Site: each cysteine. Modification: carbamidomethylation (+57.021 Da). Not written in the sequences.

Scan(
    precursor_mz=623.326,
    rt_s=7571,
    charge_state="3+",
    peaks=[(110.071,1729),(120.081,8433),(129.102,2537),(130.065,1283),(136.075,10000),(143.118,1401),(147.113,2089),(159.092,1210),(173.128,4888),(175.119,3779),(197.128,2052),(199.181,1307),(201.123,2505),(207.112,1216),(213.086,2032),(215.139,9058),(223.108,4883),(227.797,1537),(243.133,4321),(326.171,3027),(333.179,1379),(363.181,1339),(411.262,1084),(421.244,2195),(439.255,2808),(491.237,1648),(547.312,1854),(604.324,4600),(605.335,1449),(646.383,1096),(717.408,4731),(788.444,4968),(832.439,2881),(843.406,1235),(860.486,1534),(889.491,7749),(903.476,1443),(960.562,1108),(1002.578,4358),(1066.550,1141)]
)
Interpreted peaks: 147.113 [y1+ +K] | 333.179 [y3+ +GE] | 547.312 [y5+ +TL] | 646.383 [y6+ +V] | 832.439 [y8+ +GE] | 903.476 [y9+ +A] | 1066.550 [y10+ +Y] | 129.102 [y1-H2O+] | 223.108 [a2+] | 326.171 [int PDL] | 439.255 [int PDLI] | 136.075 [immonium Y]
Matches: {"SYPDLIIYAGEVTLGEK": "90%"}
Molecular formula: C86H134N18O28 | Calculated mass: 1866.9615 Da | Share of listed intensity explained: 29% | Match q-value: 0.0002 | Measured neutral mass: 1866.956 Da | Order not shown by the fragments: S1-I7, G10-E11, T13-L14, G15-E16

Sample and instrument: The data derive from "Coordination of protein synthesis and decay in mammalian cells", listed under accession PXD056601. The analysed material came from Mus musculus. The protease here was trypsin. Spectra were recorded on Orbitrap Exploris 480 using HCD fragmentation.